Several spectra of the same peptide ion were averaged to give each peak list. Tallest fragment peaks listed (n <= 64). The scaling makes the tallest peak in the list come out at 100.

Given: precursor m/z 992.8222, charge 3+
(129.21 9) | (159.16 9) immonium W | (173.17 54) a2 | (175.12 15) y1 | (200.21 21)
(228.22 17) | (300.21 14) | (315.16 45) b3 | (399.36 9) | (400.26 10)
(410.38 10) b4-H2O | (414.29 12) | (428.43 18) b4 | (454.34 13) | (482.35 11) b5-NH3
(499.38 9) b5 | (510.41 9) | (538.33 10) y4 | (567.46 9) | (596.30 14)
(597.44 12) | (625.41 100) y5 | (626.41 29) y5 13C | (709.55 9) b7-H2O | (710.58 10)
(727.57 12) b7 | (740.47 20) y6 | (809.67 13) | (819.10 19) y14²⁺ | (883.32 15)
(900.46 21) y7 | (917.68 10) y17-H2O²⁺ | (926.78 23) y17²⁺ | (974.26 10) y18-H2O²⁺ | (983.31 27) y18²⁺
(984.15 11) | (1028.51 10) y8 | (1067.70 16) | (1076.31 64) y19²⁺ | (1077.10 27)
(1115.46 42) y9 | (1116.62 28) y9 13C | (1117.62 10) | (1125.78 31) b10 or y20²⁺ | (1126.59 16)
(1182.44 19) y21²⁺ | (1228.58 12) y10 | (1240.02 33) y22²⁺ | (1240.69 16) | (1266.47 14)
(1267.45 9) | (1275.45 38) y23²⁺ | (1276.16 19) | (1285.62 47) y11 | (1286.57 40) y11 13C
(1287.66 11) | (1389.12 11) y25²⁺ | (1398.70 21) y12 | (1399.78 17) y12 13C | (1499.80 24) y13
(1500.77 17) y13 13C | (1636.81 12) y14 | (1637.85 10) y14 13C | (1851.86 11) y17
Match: SLNLADLVWLSGAHTIGISQC[Carbamidomethyl]N[Deamidated]SFSER (confidence 99%)
Formula: C129H202N36O43S
Share of listed intensity explained: 74%
Stretches of unproven order: S1-L2, S11-A13, F24-E26

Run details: Sample from Zea mays. For these spectra the fragmentation method was HCD. Fragment masses are of low resolution, good to about 0.5 m/z.